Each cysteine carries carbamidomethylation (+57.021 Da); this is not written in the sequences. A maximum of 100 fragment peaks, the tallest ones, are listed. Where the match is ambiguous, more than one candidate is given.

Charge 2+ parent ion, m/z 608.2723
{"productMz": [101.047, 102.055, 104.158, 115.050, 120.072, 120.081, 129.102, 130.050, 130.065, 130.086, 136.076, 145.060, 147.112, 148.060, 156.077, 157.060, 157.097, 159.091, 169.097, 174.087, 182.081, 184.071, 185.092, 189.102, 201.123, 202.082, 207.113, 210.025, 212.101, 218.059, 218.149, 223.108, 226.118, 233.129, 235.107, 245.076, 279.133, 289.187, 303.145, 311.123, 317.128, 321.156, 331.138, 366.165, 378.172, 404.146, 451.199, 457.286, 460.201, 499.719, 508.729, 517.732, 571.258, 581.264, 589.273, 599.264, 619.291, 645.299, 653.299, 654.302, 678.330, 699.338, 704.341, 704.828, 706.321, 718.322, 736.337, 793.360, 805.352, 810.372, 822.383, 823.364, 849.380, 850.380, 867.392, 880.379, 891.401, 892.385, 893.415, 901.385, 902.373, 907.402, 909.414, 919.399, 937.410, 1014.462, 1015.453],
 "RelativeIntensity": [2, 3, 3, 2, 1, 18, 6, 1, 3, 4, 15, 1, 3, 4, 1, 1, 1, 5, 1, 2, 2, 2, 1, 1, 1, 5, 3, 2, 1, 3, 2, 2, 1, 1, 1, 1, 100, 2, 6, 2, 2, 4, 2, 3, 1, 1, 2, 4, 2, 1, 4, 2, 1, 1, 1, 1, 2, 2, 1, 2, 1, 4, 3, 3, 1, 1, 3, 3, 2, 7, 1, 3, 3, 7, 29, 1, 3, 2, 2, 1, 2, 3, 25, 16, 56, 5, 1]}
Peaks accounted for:
115.050	b2
120.081	immonium F
136.076	immonium Y
145.060	internal GS
157.097	internal SP-CO
174.087	a3
182.081	y1
184.071	b3-H2O
185.092	internal SP
202.082	b3
207.113	internal SF-CO
235.107	internal SF
279.133	y2
331.138	b4-H2O
366.165	y3
460.201	b11-H2O^2+
508.729	b12-H2O^2+
517.732	b12^2+
599.264	prec-H2O^2+
619.291	b7
678.330	a8
706.321	b8
793.360	b9
810.372	y8
822.383	a10
849.380	y9-H2O
850.380	b10
867.392	y9
909.414	a11
919.399	b11-H2O
937.410	b11
1014.462	y10
Best match: GGSFGGRSSGSPY, very high, 99%
Theoretical neutral mass: 1214.5316 Da; Precursor error: -1.3 ppm; Explained intensity: 73%; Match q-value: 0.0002; Specificity: one end was not made by the enzyme; Residues whose order the peaks leave open: G6-R7

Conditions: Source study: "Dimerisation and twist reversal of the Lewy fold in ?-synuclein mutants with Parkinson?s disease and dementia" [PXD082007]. Sample origin: Homo sapiens. Recorded for this sample: material: brain; extract: sarkosyl-insoluble fraction; method: label-free LC-MS/MS, Q Exactive Plus. Enzyme: trypsin. Fragmentation used: HCD.